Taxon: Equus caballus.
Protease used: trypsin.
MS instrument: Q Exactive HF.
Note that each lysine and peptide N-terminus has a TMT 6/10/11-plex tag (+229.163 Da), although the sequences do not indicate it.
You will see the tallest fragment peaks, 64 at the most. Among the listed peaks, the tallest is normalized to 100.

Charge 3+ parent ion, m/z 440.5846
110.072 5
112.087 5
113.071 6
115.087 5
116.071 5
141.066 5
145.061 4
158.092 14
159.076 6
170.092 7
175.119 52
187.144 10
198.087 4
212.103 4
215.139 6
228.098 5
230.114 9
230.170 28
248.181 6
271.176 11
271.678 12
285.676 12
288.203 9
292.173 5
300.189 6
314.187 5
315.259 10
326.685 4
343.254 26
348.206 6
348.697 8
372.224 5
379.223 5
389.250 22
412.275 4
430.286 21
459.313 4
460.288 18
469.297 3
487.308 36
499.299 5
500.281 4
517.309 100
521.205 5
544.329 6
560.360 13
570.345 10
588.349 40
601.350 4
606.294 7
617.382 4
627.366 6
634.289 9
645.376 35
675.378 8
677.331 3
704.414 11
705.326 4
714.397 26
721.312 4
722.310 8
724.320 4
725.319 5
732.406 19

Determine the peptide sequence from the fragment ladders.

Charge 3+ and m/z 440.5846 put the neutral mass of the precursor at 1318.732 Da.

Beginning at water plus a proton (19.018), read the y ions from the C-terminus:
y1 175.119: +156.101 = R
y2 288.203: +113.084 = L/I
y3 389.250: +101.047 = T
y4 460.288: +71.038 = A
y5 517.309: +57.021 = G
y7 675.378: +158.069 = tentatively A + S, or G + T, order unknown
From the end of the y ladder to the whole peptide (MH+): 644.36 = a gap, not read here

The b series goes from the N-terminus, and its starting value is a proton (1.007):
b1 343.254: +342.247 = L/I with the terminal +229.16
b2 430.286: +87.032 = S
b3 487.308: +57.022 = G
b4 588.349: +101.041 = T
b5 645.376: +57.027 = G
b6 732.406: +87.030 = S

From b 732.406, y 517.309 and the neutral mass: 71.03 = A

Record: peptide LSGTGSAGATIR, matched; mass 1318.741 Da, calculated. Caveat: nothing in these steps tells L from I.

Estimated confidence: almost certain, 99%
Matched peaks: [(175.119, "y1"), (288.203, "y2"), (389.250, "y3"), (460.288, "y4"), (517.309, "y5"), (675.378, "y7"), (343.254, "b1"), (430.286, "b2"), (487.308, "b3"), (588.349, "b4"), (645.376, "b5"), (732.406, "b6"), (158.092, "y1-NH3"), (271.176, "y2-NH3"), (372.224, "y3-NH3"), (499.299, "y5-H2O"), (500.281, "y5-NH3"), (412.275, "b2-H2O"), (469.297, "b3-H2O"), (570.345, "b4-H2O"), (627.366, "b5-H2O"), (714.397, "b6-H2O"), (315.259, "a1"), (459.313, "a3"), (560.360, "a4"), (617.382, "a5"), (704.414, "a6"), (141.066, "internal GT-H2O"), (145.061, "internal SG"), (159.076, "internal GT"), (187.144, "internal TI-CO"), (212.103, "internal GAT-H2O"), (215.139, "internal TI"), (230.114, "internal GAT"), (112.087, "imm(R-NH3)"), (230.170, "intact tag")]